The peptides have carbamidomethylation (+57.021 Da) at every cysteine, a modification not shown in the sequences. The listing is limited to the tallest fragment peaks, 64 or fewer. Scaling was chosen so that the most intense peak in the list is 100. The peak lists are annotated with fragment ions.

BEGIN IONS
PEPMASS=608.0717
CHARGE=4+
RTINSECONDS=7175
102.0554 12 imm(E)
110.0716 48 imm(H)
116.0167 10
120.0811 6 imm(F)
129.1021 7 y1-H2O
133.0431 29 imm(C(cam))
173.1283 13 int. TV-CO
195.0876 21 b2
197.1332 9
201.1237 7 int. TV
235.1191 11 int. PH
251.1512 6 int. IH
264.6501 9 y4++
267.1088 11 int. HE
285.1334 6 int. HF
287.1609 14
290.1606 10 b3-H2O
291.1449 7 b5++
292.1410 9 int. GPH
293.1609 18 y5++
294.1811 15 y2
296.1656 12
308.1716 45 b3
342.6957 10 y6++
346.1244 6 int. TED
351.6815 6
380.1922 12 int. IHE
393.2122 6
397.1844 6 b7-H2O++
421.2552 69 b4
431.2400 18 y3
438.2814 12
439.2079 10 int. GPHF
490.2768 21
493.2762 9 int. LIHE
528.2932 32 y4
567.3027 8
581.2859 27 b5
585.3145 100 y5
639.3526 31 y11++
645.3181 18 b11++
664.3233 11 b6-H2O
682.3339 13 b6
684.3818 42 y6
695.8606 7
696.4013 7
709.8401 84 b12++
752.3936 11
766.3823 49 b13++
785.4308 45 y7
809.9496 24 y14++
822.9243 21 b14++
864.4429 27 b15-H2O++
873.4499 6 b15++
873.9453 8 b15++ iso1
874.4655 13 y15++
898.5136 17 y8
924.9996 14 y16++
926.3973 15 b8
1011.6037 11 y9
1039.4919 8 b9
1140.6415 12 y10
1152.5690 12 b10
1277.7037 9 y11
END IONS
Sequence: HGIICTEDLIHEILTVGPHFK (prob. 99%)
Theoretical neutral mass: 2428.2573 Da
Precursor error: +0.2 ppm
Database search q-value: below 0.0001
Organism: Arabidopsis thaliana
Precursor neutral mass: 2428.258 Da
Stretches of unproven order: H1-G2, F20-K21

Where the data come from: Sample from Arabidopsis thaliana. Experimental condition: strain: Columbia-0; genotype: wild type. Protease for the digest: trypsin. Instrument and fragmentation method: Q Exactive HF, HCD.